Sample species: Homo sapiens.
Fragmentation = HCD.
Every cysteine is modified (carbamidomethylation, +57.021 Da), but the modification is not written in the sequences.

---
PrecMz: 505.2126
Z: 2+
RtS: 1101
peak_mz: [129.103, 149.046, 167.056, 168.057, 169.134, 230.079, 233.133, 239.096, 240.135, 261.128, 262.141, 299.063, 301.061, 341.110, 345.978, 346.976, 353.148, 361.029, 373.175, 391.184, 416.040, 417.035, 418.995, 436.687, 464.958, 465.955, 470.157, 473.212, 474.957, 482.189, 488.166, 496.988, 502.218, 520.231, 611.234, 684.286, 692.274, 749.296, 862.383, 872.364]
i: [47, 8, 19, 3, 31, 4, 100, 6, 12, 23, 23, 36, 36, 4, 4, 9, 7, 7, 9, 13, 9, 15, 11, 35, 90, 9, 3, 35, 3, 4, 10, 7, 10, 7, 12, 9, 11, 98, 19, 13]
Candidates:
1. M[Oxidation]LGGDEEKD: 0.99
Modifications: oxidation on M1
Formula: C39H64N10O19S
Monoisotopic mass: 1008.4070 Da
Error: +3.6 ppm
Intensity explained: 44%
Source protein: Complexin-1 (CPLX1, O14810)
Position in protein: 19-27
Species: Homo sapiens
Measured neutral mass: 1008.411 Da
Residues whose order the peaks leave open: G4-D5, K8-D9
Peak annotations:
mz,ion
230.08,int GGD
233.13,a_2
261.13,b_2
262.14,y_2
373.18,y_3-H2O
391.18,y_3
473.21,precursor-CH4SO^2
502.22,y_4-H2O
520.23,y_4
684.29,b_7-CH4SO
692.27,y_6
749.30,y_7
862.38,y_8